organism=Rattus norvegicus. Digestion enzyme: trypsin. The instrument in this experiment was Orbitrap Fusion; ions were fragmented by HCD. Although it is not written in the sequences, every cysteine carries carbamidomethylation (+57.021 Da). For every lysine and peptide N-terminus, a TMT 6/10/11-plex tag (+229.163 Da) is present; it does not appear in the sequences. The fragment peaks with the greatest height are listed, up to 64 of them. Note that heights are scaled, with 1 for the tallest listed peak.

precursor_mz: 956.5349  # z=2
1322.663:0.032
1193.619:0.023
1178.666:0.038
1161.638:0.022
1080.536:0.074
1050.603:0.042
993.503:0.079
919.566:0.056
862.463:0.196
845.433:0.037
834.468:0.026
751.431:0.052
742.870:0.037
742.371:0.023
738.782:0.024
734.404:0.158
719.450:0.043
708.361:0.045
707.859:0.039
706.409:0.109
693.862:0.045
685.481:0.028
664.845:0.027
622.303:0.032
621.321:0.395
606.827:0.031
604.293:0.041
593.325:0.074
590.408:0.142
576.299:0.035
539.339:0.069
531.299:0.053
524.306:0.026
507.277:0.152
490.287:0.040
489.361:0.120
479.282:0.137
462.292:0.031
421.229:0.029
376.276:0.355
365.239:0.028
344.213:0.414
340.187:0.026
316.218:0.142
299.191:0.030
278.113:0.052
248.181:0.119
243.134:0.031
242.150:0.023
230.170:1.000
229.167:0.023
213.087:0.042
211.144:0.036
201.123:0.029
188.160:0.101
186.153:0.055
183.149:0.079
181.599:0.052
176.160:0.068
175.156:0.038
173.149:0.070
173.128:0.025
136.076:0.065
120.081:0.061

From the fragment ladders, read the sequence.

In neutral form, the 2+ precursor at m/z 956.5349 has a mass of 1911.055 Da.

y series | from C-terminus | start H2O + H+ (19.018):
y1 376.276: +357.258 = K(+229.16)
y2 489.361: +113.085 = L/I
y3 590.408: +101.047 = T
y4 719.450: +129.042 = E
y6 919.566: +200.116 = a gap (could be L/I + S, or T + V, in either order)
y7 1050.603: +131.037 = M
y8 1178.666: +128.063 = Q
End of the y ladder to MH+: 733.40 = a stretch that the mass alone does not identify

In the b series, reading runs from the N-terminus and begins at a proton (1.007):
b1 344.213: +343.206 = N with the terminal +229.16
b2 507.277: +163.064 = Y
b3 621.321: +114.044 = N
b4 734.404: +113.083 = L/I
b5 862.463: +128.059 = Q
b6 993.503: +131.040 = M
b7 1080.536: +87.033 = S
b8 1193.619: +113.083 = L/I
b9 1322.663: +129.044 = E
From the final b ion to the full peptide (MH+, water subtracted): 571.39 = a stretch that the mass alone does not identify

The peptide NYNLQMSLETLK is the match, with a theoretical mass of 1911.054 Da. The masses do not tell L from I, so that choice is not read from the ladders.

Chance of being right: 99%
Assigned peaks: 136.076 -> Imm-Y; 173.128 -> int(SL-CO); 201.123 -> int(SL); 230.170 -> tag ion; 242.150 -> int(LQ); 243.134 -> int(LE); 278.113 -> int(YN); 316.218 -> a1; 344.213 -> b1; 376.276 -> y1; 479.282 -> a2; 489.361 -> y2; 507.277 -> b2; 590.408 -> y3; 593.325 -> a3; 604.293 -> b3-NH3; 621.321 -> b3; 706.409 -> a4; 719.450 -> y4; 734.404 -> b4; 834.468 -> a5; 845.433 -> b5-NH3; 862.463 -> b5; 919.566 -> y6; 993.503 -> b6; 1050.603 -> y7; 1080.536 -> b7; 1161.638 -> y8-NH3; 1178.666 -> y8; 1193.619 -> b8; 1322.663 -> b9